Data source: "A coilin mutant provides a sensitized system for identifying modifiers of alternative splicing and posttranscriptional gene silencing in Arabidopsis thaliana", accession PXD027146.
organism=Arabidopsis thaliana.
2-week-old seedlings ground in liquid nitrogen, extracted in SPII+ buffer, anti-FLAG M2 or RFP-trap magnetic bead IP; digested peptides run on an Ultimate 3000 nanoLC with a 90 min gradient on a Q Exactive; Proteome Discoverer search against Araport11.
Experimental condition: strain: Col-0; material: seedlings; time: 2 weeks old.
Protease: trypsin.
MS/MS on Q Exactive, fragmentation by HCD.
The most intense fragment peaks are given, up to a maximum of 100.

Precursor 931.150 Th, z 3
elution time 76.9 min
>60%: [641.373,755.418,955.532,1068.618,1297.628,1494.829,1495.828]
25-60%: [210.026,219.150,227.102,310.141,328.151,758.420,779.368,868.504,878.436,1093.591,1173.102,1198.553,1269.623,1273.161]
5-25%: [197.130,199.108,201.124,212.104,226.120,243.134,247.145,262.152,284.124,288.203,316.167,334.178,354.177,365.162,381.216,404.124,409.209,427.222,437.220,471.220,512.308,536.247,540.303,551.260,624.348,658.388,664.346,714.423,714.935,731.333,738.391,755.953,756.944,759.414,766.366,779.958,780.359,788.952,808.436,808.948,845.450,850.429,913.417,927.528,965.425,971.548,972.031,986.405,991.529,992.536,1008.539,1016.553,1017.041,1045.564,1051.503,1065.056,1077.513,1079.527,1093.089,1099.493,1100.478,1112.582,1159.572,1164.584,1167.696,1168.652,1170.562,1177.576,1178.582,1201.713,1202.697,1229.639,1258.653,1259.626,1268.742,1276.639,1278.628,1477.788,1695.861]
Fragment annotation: {"288.203": "y2", "641.373": "y5", "755.418": "y6", "868.504": "y7", "955.532": "y8", "1068.618": "y9", "1167.696": "y10", "1268.742": "y11", "1494.829": "y13", "1093.089": "y20(2+)", "1173.102": "y21(2+)", "1229.639": "y22(2+)", "1273.161": "y23(2+)", "247.145": "b2", "334.178": "b3", "986.405": "b9", "1099.493": "b10", "1198.553": "b11", "1297.628": "b12", "624.348": "y5-NH3", "738.391": "y6-NH3", "1477.788": "y13-NH3", "788.952": "y14-NH3(2+)", "1164.584": "y21-NH3(2+)", "316.167": "b3-H2O", "219.150": "a2", "1170.562": "a11", "1269.623": "a12", "197.130": "internal-VP", "199.108": "internal-PE-CO", "201.124": "internal-SL", "212.104": "internal-NP", "226.120": "internal-PQ", "227.102": "internal-PE", "310.141": "internal-PET-H2O", "328.151": "internal-PET", "354.177": "internal-PQQ", "427.222": "internal-VPET", "540.303": "internal-PETVL", "1093.591": "y20(2+) iso1", "1495.828": "y13 iso1"}
Interpretation: FVSLC(cam)GGENLVVPETVLSLNPQQLR + a sodium ion in place of a proton (+21.982 Da) (site open), high, 90%